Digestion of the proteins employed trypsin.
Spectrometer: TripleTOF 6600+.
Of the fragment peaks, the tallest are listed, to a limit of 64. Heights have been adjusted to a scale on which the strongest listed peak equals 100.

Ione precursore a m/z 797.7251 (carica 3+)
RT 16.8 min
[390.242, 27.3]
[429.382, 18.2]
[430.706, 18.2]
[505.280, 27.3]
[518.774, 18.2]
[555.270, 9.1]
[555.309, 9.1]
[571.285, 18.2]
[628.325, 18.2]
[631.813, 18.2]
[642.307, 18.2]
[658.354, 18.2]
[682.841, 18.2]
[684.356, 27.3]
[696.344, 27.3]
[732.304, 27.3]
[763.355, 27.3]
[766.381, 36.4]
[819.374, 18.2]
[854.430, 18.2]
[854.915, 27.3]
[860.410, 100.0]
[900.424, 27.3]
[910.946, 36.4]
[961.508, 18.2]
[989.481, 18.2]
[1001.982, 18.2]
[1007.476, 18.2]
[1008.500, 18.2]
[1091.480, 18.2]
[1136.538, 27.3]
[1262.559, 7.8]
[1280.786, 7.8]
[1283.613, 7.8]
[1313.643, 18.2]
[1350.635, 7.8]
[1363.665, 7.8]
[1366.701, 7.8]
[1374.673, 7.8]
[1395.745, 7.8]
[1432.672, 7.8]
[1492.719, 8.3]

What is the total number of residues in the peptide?
20 residues.

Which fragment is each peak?
390.242 (y3) | 505.280 (y4) | 763.355 (y6) | 860.410 (y7) | 430.706 (y7^2+) | 1007.476 (y8) | 1136.538 (y9) | 1363.665 (y11) | 854.430 (y14^2+) | 910.946 (y15^2+) | 684.356 (b6) | 900.424 (b8) | 628.325 (b11^2+) | 766.381 (b13^2+) | 989.481 (y8-H2O) | 1366.701 (b12-H2O)

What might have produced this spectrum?
AFSQHITDKLNEFPEEDRSK, confident